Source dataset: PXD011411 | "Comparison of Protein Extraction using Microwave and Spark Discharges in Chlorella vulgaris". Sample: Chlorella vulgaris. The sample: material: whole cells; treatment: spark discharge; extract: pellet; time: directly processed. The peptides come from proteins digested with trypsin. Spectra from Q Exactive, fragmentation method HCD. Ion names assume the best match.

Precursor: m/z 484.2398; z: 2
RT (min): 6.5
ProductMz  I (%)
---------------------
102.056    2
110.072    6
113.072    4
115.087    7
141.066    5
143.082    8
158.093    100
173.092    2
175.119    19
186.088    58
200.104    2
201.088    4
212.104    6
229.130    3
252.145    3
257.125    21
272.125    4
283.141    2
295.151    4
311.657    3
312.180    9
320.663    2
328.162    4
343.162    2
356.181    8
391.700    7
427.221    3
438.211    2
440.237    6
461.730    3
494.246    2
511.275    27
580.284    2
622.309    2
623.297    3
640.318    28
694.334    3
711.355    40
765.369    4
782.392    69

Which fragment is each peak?
y1 175.119
y4 511.275
y5 640.318
y5 2+ 320.663
b3 200.104
b4 328.162
y1-NH3 158.093
y2-NH3 229.130
y4-NH3 494.246
y5-H2O 622.309
y5-NH3 623.297
y5-H2O 2+ 311.657
int. AA-CO 115.087
int. AA 143.082
immonium E 102.056
immonium H 110.072

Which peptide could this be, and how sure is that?
GAAQEQHAR - fairly confident, 95%

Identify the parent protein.
ShKT domain-containing protein (D9Q98_003074, A0A9D4YZF6), residues 56 to 64.

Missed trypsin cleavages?
No site was missed.